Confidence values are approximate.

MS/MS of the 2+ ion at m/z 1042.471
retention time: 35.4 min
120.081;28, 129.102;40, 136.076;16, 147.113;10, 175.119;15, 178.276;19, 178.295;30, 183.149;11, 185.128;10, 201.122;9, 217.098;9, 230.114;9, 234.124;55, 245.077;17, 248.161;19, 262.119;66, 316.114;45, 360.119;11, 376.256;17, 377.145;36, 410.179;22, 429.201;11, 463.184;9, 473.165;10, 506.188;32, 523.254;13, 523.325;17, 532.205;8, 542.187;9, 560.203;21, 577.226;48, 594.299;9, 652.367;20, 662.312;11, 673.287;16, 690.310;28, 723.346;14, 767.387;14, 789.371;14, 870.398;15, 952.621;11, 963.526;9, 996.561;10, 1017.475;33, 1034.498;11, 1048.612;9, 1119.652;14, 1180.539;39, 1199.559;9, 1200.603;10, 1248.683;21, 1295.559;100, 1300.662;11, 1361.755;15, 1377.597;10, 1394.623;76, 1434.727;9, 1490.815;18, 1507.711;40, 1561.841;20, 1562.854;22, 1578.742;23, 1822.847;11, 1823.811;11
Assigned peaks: [(147.113, "y(1)"), (248.161, "y(2)"), (376.256, "y(3)"), (523.325, "y(4)"), (652.367, "y(5)"), (767.387, "y(6)"), (870.398, "y(7)"), (1017.475, "y(8)"), (1180.539, "y(9)"), (1295.559, "y(10)"), (1394.623, "y(11)"), (1507.711, "y(12)"), (1578.742, "y(13)"), (262.119, "b(2)"), (377.145, "b(3)"), (506.188, "b(4)"), (577.226, "b(5)"), (690.310, "b(6)"), (789.371, "b(7)"), (129.102, "y(1)-H2O"), (1377.597, "y(11)-NH3"), (360.119, "b(3)-NH3"), (560.203, "b(5)-NH3"), (673.287, "b(6)-NH3"), (234.124, "a(2)"), (662.312, "a(6)"), (185.128, "int. AL"), (245.077, "int. DE"), (316.114, "int. DEA"), (429.201, "int. DEAL"), (463.184, "int. FDEA"), (120.081, "F immonium"), (136.076, "Y immonium")]
Possible sequences: {"NFDEALVDYFCDEFKTK": "99%"}
PTMs: none | Calculated mass: 2082.9245 Da | From protein: Heat shock 70 kDa protein 4L (Hspa4l, P48722)

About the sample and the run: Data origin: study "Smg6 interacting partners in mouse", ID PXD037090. The sample is from Mus musculus. Experimental condition: material: chromatoid body from testis; genotype: control (Smg6 floxed, Ngn3-Cre negative); extract: DDX4 immunoprecipitation (chromatoid body isolation). Digestion enzyme: trypsin. The measurements used LTQ Orbitrap Elite as the mass spectrometer and HCD for fragmentation.